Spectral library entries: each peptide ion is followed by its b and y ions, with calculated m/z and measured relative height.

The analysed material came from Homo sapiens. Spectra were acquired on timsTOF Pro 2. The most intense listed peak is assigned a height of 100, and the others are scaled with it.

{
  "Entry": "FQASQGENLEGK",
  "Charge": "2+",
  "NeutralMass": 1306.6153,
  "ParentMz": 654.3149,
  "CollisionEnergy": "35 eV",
  "peaks": [[276.134, 62, "b2"], [347.171, 44, "b3"], [434.203, 58, "b4"], [446.261, 69, "y4"], [560.304, 46, "y5"], [689.346, 21, "y6"], [746.368, 96, "y7"], [748.326, 43, "b7"], [862.369, 66, "b8"], [874.427, 61, "y8"], [961.458, 100, "y9"], [975.453, 75, "b9"], [1032.496, 62, "y10"], [1104.496, 26, "b10"], [1160.554, 46, "y11"]]
}

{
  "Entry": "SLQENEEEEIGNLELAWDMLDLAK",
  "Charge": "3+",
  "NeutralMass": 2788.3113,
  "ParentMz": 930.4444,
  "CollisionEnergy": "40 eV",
  "peaks": [[331.234, 57, "y3"], [446.261, 72, "y4"], [458.225, 36, "b4"], [496.250, 45, "y8^2"], [531.768, 57, "y9^2"], [559.345, 33, "y5"], [572.267, 45, "b5"], [588.310, 78, "y10^2"], [652.831, 64, "y11^2"], [690.385, 26, "y6"], [701.310, 56, "b6"], [709.373, 41, "y12^2"], [805.412, 100, "y7"], [830.353, 23, "b7"], [959.395, 29, "b8"], [991.492, 74, "y8"], [1062.529, 57, "y9"], [1088.438, 25, "b9"], [1175.613, 59, "y10"], [1201.522, 17, "b10"], [1258.543, 23, "b11"], [1304.656, 37, "y11"], [1372.586, 30, "b12"], [1485.670, 30, "b13"]]
}

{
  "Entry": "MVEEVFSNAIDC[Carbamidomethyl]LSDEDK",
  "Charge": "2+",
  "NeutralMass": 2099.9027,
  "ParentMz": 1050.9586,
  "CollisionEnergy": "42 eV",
  "peaks": [[231.116, 27, "b2"], [360.159, 25, "b3"], [391.182, 33, "y3"], [489.201, 65, "b4"], [506.209, 61, "y4"], [588.270, 100, "b5"], [593.241, 77, "y5"], [706.325, 9, "y6"], [735.338, 73, "b6"], [822.370, 27, "b7"], [866.356, 33, "y7"], [936.413, 30, "b8"], [981.383, 82, "y8"], [1007.450, 10, "b9"], [1094.467, 53, "y9"], [1120.534, 29, "b10"], [1165.504, 23, "y10"], [1235.561, 21, "b11"], [1279.547, 10, "y11"], [1366.579, 64, "y12"], [1395.592, 17, "b12"], [1513.647, 23, "y13"], [1612.716, 21, "y14"]]
}